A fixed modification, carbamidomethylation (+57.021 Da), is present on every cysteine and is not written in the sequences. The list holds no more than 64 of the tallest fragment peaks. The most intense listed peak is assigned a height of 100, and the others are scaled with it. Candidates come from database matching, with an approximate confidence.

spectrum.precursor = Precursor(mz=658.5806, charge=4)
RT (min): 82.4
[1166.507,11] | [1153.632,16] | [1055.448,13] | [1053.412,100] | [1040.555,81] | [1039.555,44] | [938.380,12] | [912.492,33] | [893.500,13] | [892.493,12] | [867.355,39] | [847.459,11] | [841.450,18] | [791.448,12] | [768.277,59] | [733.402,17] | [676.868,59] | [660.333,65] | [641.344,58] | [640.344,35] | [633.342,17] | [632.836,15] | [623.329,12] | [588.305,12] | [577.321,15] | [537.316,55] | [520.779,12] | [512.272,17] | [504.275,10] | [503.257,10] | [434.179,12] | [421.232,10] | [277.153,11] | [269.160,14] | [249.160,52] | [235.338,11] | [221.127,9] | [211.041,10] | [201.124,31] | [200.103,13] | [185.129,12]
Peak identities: none made
Possible sequences: unassigned
Measured neutral mass: 2630.293 Da

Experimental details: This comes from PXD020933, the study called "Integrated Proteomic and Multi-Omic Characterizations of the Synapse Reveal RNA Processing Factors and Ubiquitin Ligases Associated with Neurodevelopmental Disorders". Organisms in this study: Homo sapiens and Mus musculus. Sample conditions: strain: hiPSC-derived induced neurons; material: induced neurons; time: 3 weeks; extract: postsynaptic density fraction. Digestion: trypsin. Instrument: Q Exactive, HCD.